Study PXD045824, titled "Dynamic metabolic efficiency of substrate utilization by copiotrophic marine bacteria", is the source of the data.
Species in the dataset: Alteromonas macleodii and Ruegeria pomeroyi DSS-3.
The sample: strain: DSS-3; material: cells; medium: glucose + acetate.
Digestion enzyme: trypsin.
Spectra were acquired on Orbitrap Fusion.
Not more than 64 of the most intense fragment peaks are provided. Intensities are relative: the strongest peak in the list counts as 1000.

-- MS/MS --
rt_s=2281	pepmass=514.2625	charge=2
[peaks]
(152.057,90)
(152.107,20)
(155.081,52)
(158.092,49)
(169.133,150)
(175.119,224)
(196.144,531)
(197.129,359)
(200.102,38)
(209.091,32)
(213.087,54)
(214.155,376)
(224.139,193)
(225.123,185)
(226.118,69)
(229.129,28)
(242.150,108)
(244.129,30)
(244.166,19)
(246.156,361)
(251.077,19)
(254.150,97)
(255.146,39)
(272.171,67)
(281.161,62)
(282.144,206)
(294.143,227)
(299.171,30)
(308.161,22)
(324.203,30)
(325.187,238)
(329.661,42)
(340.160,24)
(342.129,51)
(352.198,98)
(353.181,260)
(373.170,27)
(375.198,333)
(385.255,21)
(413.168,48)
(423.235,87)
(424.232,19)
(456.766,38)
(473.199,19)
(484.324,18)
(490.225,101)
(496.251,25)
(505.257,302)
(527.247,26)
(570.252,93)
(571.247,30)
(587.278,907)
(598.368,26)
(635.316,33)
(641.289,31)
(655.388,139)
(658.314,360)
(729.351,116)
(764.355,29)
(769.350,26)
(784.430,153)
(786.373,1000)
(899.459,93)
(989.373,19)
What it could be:
  QLGAAPDEAR (confident, 99%)
Mass error: +1.0 ppm
Intensity explained: 72%
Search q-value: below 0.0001
Protein match: 3-carboxy-cis,cis-muconate cycloisomerase (pcaB, Q5LKE9)
Residues: 424-433
Protein's organism: Ruegeria pomeroyi
Observed mass: 1026.510 Da
Order taken from the database: none
Matched peaks: y1 +R at 175.119; y2 +A at 246.156; y3 +E at 375.198; y4 +D at 490.225; y5 +P at 587.278; y5²⁺ at 294.143; y6 +A at 658.314; y6²⁺ at 329.661; y7 +A at 729.351; y8 +G at 786.373; y9 +L at 899.459; b2 +QL at 242.150; b3 +G at 299.171; y1-NH3 at 158.092; y2-NH3 at 229.129; y4-NH3 at 473.199; y5-NH3 at 570.252; y6-NH3 at 641.289; y8-NH3 at 769.350; b2-H2O at 224.139; b2-NH3 at 225.123; b3-H2O at 281.161; b3-NH3 at 282.144; b4-H2O at 352.198; b4-NH3 at 353.181; b5-H2O at 423.235; b7-H2O at 635.316; b8-H2O at 764.355; a2 at 214.155; precursor-H2O²⁺ at 505.257; internal-GAA at 200.102; internal-PD at 213.087; internal-PDE at 342.129; internal-APDE at 413.168